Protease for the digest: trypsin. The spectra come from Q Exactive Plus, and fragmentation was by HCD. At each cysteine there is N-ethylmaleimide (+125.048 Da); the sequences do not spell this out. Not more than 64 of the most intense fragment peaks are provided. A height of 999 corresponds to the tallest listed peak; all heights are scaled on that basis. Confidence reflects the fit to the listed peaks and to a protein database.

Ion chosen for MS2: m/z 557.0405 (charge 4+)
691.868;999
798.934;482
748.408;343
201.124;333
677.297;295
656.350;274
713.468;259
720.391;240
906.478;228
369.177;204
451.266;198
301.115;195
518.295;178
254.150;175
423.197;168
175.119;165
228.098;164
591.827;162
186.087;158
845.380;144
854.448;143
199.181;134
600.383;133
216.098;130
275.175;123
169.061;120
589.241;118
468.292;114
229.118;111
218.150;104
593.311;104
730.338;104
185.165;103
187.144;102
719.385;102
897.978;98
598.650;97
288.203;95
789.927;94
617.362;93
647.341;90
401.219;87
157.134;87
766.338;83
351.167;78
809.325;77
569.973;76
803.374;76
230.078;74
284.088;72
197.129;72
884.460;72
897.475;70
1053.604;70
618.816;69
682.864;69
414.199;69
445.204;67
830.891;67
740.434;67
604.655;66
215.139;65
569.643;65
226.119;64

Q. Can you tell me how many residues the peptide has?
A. Number of residues: 20.

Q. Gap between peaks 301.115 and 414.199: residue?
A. Measured gap 113.084 versus residue mass 113.084: a match to leucine or isoleucine (L/I).

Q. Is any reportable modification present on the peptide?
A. No, none.

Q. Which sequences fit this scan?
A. ANDLSQTLAEEEEKAKHLAK
Reliability: confident
Alternative assignments: none

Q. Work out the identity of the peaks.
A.
691.868	y12^2
798.934	y14^2
748.408	y13^2
201.124	y2-NH3
656.350	y11^2
906.478	y16^2
451.266	y4-NH3
301.115	b3
591.827	y10^2
186.087	b2
854.448	y15-NH3^2
216.098	internal SQ
169.061	b2-NH3
468.292	y4
229.118	internal DL
218.150	y2
730.338	b7
187.144	internal TL-CO
897.978	y16-H2O^2 M+1
789.927	y14-H2O^2
647.341	y11-H2O^2
230.078	internal ND
284.088	b3-NH3
197.129	internal TL-H2O
897.475	y16-H2O^2
1053.604	y9
682.864	y12-H2O^2
414.199	b4
604.655	y16^3
215.139	internal TL

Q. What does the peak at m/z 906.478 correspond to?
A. The signal at m/z 906.478 is annotated y16^2: the last 16 residues (SQTLAEEEEKAKHLAK), charge 2+.

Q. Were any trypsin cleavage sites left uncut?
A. Number missed: 2, directly after K14 and K16.

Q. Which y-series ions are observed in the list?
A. y2, y4, y9, y10, y11, y12, y13, y14 and y16.